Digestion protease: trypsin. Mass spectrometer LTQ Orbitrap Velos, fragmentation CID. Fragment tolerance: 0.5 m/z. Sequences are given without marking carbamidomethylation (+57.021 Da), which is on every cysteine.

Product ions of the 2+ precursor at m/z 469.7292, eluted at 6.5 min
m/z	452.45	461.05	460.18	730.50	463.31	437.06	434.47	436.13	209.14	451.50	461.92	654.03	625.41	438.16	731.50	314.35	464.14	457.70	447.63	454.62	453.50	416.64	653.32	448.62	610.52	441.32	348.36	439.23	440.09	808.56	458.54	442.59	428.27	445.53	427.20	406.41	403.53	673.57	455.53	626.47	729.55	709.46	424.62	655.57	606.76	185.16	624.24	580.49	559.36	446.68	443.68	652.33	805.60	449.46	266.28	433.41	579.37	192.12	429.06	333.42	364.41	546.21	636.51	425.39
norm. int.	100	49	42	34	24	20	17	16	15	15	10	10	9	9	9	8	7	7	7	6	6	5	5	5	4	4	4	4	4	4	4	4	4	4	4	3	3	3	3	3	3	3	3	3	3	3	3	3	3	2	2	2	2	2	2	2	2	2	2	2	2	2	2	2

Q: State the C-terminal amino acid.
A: Arginine (R)

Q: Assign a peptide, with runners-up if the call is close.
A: AHGNSGMVR[Label:13C(6)15N(4)] 0.98

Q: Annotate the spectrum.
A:
185.16 → y1
209.14 → b2
434.47 → y8^2
461.05 → precursor-H2O^2
559.36 → y5
730.50 → y7
731.50 → y7 iso1